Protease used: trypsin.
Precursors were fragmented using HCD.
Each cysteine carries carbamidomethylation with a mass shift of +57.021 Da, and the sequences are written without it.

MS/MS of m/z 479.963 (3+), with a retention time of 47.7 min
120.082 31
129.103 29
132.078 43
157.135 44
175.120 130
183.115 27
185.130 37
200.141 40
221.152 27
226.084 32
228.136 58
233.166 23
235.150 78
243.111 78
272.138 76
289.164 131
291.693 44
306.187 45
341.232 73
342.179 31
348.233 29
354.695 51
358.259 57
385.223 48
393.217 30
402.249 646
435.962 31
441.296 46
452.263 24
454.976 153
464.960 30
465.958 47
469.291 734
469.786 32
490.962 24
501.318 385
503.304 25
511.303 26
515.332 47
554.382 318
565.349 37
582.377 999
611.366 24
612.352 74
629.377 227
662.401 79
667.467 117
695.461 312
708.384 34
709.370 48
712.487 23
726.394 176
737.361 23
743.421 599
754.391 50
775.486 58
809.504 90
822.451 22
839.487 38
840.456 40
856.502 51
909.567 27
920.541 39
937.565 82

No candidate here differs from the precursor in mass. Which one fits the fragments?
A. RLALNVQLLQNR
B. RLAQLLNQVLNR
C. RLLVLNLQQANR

B; RLAQLLNQVLNR.

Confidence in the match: 99%
Peak annotations: 157.135 = internal LA-CO, 175.120 = y1+, 185.130 = internal LA, 200.141 = internal LN-CO, 228.136 = internal LN, 235.150 = b4++, 243.111 = internal NQ, 272.138 = y2-NH3+, 289.164 = y2+, 291.693 = b5++, 341.232 = b3+, 342.179 = internal NQV, 348.233 = b6++, 385.223 = y3-NH3+, 402.249 = y3+, 441.296 = a4+, 452.263 = b4-NH3+, 469.291 = b4+, 501.318 = y4+, 554.382 = a5+, 565.349 = b5-NH3+, 582.377 = b5+, 612.352 = y5-NH3+, 629.377 = y5+, 667.467 = a6+, 695.461 = b6+, 726.394 = y6-NH3+, 743.421 = y6+, 809.504 = b7+, 839.487 = y7-NH3+, 856.502 = y7+, 909.567 = a8+, 920.541 = b8-NH3+, 937.565 = b8+